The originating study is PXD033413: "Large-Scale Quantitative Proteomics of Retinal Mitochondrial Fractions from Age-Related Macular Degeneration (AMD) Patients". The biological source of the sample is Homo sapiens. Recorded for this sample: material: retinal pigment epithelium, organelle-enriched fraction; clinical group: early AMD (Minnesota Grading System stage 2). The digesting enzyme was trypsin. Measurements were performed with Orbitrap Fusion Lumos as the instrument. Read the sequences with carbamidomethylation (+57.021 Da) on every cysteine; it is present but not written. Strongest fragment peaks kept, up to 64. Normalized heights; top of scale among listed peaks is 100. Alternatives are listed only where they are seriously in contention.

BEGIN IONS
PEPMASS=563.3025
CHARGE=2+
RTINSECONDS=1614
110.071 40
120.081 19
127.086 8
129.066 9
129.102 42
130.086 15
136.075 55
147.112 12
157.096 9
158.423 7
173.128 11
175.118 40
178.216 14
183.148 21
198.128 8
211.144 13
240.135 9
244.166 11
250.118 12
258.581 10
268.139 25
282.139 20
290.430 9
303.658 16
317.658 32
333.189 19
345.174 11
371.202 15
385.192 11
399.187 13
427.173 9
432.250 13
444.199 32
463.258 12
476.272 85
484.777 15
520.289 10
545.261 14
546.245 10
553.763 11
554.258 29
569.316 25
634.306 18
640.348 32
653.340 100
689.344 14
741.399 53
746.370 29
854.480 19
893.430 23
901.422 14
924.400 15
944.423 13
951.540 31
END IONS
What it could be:
1. SSPLTAHVTGR (prob. 99%)
Formula: C47H80N16O16
Monoisotopic mass: 1124.5938 Da
Error: -3.0 ppm
Explained intensity: 33%
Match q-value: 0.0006
Source protein: Retinoid isomerohydrolase (RPE65, Q16518)
Protein positions: 23-33
Organism: Homo sapiens
Observed mass: 1124.590 Da
Termini: one end was not made by the enzyme
Order not shown by the fragments: T9-G10
Fragment matches: y9 2+ (476.272), y7 (741.399), imm. H (110.071), y1 (175.118), y6 (640.348), y9 (951.540), y5 (569.316), y3 (333.189), y8 (854.480), y7 2+ (371.202), y4 (432.250), int PLTAH (520.289)